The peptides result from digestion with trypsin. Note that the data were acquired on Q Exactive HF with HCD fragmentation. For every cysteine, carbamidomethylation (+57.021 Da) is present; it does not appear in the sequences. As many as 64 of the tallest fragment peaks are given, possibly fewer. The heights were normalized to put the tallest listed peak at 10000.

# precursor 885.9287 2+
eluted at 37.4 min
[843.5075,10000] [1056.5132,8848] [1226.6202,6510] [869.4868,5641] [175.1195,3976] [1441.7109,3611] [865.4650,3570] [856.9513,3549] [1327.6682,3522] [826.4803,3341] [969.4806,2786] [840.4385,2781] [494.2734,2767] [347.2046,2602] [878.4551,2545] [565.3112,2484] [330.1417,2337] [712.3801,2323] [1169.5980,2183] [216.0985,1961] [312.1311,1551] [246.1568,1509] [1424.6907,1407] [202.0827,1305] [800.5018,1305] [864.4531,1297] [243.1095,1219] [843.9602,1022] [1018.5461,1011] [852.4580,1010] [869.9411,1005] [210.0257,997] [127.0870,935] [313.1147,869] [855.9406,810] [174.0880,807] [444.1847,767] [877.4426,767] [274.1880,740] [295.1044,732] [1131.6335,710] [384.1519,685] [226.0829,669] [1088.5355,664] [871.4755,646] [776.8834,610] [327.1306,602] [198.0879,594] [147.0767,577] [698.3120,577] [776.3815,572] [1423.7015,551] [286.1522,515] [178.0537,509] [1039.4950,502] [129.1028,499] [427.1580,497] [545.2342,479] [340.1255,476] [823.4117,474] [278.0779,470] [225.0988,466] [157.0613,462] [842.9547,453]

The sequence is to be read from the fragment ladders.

The neutral mass is 1769.843 Da for the 2+ precursor at m/z 885.9287.

y-ion ladder, read starting at the C-terminus, from H2O plus a proton (19.018):
y1 175.1195: +156.1017 = R
y2 246.1568: +71.0373 = A
y3 347.2046: +101.0478 = T
y4 494.2734: +147.0688 = F
y5 565.3112: +71.0378 = A
y6 712.3801: +147.0689 = F
y7 840.4385: +128.0584 = Q
y8 969.4806: +129.0421 = E
y9 1056.5132: +87.0326 = S
y10 1169.5980: +113.0848 = L/I
y11 1226.6202: +57.0222 = G
y12 1327.6682: +101.0480 = T
y13 1441.7109: +114.0427 = N
Spacing between the final y ion and MH+: 329.14 = residues not identified by this step

b series, reading in from the N-terminus, initial value a proton (1.007):
b2 202.0827: +201.0754 = a gap that may be N + S (this step gives no order)
b3 330.1417: +128.0590 = Q
b4 444.1847: +114.0430 = N
b5 545.2342: +101.0495 = T

Partial sequence: <201.0754>QNTGLSEQFAFTAR. Mass does not tell L from I, so L stands for either.

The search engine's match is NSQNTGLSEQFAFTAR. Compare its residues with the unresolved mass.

NS weighs 201.075, for the gap of 201.0754.
The whole peptide comes to 1769.833 Da, against 1769.843 measured.

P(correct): 99%
Fragment ions: a2 = 174.09 | y1 = 175.12 | internal SQ-H2O = 198.09 | b2 = 202.08 | internal SQ = 216.10 | internal QN = 243.11 | y2 = 246.16 | b3-H2O = 312.13 | b3-NH3 = 313.11 | b3 = 330.14 | y3 = 347.20 | b4-NH3 = 427.16 | b4 = 444.18 | y4 = 494.27 | b5 = 545.23 | y5 = 565.31 | b7-NH3 = 698.31 | y6 = 712.38 | y14-H2O++ = 776.38 | y14-H2O++ isotope = 776.88 | y7-NH3 = 823.41 | y7 = 840.44 | y8 = 969.48 | y9-NH3 = 1039.50 | y9 = 1056.51 | y10 = 1169.60 | y11 = 1226.62 | y12 = 1327.67 | y13-H2O = 1423.70 | y13-NH3 = 1424.69 | y13 = 1441.71